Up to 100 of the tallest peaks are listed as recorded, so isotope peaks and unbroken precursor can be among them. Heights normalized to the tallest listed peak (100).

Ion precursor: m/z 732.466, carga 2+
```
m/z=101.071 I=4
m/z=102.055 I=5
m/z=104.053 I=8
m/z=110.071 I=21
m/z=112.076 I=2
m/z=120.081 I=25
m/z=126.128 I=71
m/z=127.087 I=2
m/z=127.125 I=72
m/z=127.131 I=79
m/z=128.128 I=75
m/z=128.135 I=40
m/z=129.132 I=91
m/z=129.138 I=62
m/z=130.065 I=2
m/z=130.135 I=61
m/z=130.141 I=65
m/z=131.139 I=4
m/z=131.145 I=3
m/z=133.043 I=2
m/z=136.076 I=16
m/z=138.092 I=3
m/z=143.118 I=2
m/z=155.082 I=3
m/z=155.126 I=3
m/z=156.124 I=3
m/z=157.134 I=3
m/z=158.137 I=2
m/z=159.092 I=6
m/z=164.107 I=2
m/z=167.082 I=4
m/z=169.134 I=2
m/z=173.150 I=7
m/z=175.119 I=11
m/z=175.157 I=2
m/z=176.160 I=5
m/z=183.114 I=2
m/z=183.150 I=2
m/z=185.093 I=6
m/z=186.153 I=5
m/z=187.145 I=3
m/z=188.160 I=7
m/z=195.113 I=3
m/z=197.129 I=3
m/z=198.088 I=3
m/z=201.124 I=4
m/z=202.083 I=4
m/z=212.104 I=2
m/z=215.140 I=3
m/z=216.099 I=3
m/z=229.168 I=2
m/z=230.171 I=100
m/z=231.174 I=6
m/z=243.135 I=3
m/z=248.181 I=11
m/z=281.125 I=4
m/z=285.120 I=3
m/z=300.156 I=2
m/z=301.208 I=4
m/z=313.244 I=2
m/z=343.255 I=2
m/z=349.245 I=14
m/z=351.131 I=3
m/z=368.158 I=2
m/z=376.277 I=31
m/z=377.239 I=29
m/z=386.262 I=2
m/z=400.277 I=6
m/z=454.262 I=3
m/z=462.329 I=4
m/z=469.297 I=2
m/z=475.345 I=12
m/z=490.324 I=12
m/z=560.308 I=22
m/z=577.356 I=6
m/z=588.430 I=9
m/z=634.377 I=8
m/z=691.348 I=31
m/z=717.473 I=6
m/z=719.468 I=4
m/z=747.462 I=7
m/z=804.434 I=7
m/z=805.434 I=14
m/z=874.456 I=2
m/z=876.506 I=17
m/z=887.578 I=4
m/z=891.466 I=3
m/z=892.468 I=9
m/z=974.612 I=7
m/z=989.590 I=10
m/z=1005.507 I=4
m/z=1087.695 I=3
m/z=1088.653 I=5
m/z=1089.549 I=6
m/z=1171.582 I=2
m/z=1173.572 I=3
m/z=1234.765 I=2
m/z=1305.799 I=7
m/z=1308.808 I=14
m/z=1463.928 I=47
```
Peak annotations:
mz,ion
376.277,y(1) +K(tmt)
475.345,y(2) +V
588.430,y(3) +L
717.473,y(4) +E
887.578,y(6) +GL
974.612,y(7) +S
1087.695,y(8) +L
377.239,b(1) +(tmt)-F
490.324,b(2) +L
577.356,b(3) +S
634.377,b(4) +G
747.462,b(5) +L
876.506,b(6) +E
989.590,b(7) +L
1088.653,b(8) +V
349.245,a(1)
462.329,a(2)
719.468,a(5)
1463.928,precursor
300.156,internal-GLE
102.055,E immonium
120.081,F immonium
230.171,cleaved tag
126.128,tag reporter
127.125,tag reporter
127.131,tag reporter
128.128,tag reporter
128.135,tag reporter
129.132,tag reporter
129.138,tag reporter
130.135,tag reporter
130.141,tag reporter
131.139,tag reporter
131.145,tag reporter
231.174,cleaved tag isotope
Proposed peptide: (tmt)-FLSGLELVK(tmt)
Reliability: 0.99
Molecular formula: C64[13C]8H120N12[15N]2O17 | Calculated mass: 1462.9165 Da | Share of listed intensity explained: 74% | Bonds covered: 8 of 8 | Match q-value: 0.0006 | Source protein: EKC/KEOPS complex subunit TP53RK (TP53RK, Q96S44) | Location: 32-40 | Organism: Homo sapiens | Order taken from the database: none

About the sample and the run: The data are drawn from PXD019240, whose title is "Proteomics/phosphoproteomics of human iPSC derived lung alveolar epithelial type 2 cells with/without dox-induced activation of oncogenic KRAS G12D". Sampled organism(s): Homo sapiens. Sample conditions: strain: iPSC line with NKX2-1 GFP and SFTPC tdTomato reporters; material: iPSC-derived alveolar epithelial type 2 cells; genotype: doxycycline-inducible KRAS G12D in AAVS1; extract: whole proteome; tmt mix: doxycycline vs vehicle. Digested with trypsin. The mass spectrometer was Q Exactive HF-X. The peak lists were processed by MaxQuant, which moves fragments of known charge to their 1+ m/z.